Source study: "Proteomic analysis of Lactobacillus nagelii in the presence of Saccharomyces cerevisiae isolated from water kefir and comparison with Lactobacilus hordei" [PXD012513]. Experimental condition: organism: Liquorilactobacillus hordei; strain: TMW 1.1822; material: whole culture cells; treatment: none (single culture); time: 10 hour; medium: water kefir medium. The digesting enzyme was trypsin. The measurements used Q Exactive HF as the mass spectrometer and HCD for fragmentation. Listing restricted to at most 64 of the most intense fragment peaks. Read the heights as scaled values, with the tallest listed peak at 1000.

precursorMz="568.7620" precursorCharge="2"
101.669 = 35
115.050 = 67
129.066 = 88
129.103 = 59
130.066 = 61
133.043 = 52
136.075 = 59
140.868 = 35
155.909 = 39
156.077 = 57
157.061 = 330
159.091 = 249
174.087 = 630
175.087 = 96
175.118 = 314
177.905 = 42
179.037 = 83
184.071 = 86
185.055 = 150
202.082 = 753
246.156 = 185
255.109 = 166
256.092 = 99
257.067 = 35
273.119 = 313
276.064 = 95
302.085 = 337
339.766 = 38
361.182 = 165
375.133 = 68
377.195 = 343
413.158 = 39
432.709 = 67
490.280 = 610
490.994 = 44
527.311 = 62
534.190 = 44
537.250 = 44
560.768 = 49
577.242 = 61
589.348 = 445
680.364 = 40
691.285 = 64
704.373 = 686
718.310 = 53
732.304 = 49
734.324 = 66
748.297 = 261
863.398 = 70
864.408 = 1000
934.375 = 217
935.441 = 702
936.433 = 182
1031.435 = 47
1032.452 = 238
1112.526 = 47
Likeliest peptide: NSAC(cam)DVLMAR (prob. 0.99)
Mods: carbamidomethylation on C4; Explained intensity: 66%; Cleavages seen: 8 of 9; From protein: Universal stress protein (BSQ49_00220, A0A3Q8CKZ3); Taxon: Liquorilactobacillus hordei; Observed mass: 1135.509 Da; Order taken from the database: N1-S2
Peak assignments:
101.669 = 35 = ?
115.050 = 67 = ?
129.066 = 88 = ?
129.103 = 59 = ?
130.066 = 61 = ?
133.043 = 52 = immonium C(cam)
136.075 = 59 = ?
140.868 = 35 = ?
155.909 = 39 = ?
156.077 = 57 = ?
157.061 = 330 = ?
159.091 = 249 = ?
174.087 = 630 = a2+
175.087 = 96 = ?
175.118 = 314 = y1+
177.905 = 42 = ?
179.037 = 83 = ?
184.071 = 86 = b2-H2O+
185.055 = 150 = b2-NH3+
202.082 = 753 = b2+
246.156 = 185 = y2+
255.109 = 166 = b3-H2O+
256.092 = 99 = b3-NH3+
257.067 = 35 = ?
273.119 = 313 = b3+
276.064 = 95 = int(C(cam)D)
302.085 = 337 = ?
339.766 = 38 = ?
361.182 = 165 = ?
375.133 = 68 = int(C(cam)DV)
377.195 = 343 = y3+
413.158 = 39 = ?
432.709 = 67 = y7++
490.280 = 610 = y4+
490.994 = 44 = ?
527.311 = 62 = ?
534.190 = 44 = ?
537.250 = 44 = ?
560.768 = 49 = ?
577.242 = 61 = ?
589.348 = 445 = y5+
680.364 = 40 = ?
691.285 = 64 = ?
704.373 = 686 = y6+
718.310 = 53 = ?
732.304 = 49 = ?
734.324 = 66 = ?
748.297 = 261 = ?
863.398 = 70 = ?
864.408 = 1000 = y7+
934.375 = 217 = ?
935.441 = 702 = y8+
936.433 = 182 = ?
1031.435 = 47 = ?
1032.452 = 238 = ?
1112.526 = 47 = ?